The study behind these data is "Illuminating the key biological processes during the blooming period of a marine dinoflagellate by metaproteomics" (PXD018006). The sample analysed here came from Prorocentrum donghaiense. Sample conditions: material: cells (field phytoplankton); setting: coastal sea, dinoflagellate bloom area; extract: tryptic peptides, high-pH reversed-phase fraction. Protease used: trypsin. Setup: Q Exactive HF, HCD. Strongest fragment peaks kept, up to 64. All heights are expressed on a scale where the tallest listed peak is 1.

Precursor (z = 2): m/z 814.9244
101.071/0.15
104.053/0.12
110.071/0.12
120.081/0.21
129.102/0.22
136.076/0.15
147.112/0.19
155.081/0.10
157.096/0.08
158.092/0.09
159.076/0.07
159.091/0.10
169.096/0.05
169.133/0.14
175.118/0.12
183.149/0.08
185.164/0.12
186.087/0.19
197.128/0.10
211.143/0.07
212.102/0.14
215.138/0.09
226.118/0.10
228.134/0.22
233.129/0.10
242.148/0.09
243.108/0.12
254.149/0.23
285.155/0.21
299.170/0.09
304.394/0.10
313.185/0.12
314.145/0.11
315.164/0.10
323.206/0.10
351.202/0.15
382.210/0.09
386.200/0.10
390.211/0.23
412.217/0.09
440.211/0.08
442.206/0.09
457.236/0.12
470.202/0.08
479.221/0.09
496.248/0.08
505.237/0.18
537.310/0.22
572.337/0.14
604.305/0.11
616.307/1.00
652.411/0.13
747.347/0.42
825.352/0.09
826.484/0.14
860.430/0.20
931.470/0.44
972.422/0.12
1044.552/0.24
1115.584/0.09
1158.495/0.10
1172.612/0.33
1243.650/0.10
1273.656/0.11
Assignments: [(104.05, "immonium M"), (129.10, "y1-H2O"), (147.11, "y1"), (158.09, "internal NA-CO"), (159.08, "b2"), (159.09, "immonium W"), (186.09, "internal NA"), (228.13, "internal LN"), (242.15, "internal GAI"), (243.11, "internal NAG"), (254.15, "b3-H2O"), (299.17, "internal LNA"), (313.19, "internal AGAI"), (314.15, "internal NAGA"), (315.16, "internal SLN"), (386.20, "b4"), (390.21, "y3"), (440.21, "b5-NH3"), (457.24, "b5"), (470.20, "internal PEGW"), (496.25, "b6-H2O"), (616.31, "y5"), (747.35, "y6"), (860.43, "y7"), (931.47, "y8"), (1044.55, "y9"), (1115.58, "y10"), (1172.61, "y11"), (1243.65, "y12")]
First choice: ASLNAGAIAIMPEGWK
Posterior probability: 99%
Modifications: none | Chemical formula: C73H117N19O21S | Theoretical neutral mass: 1627.8392 Da | Precursor error: -3.0 ppm | Bond coverage: 11 of 15 | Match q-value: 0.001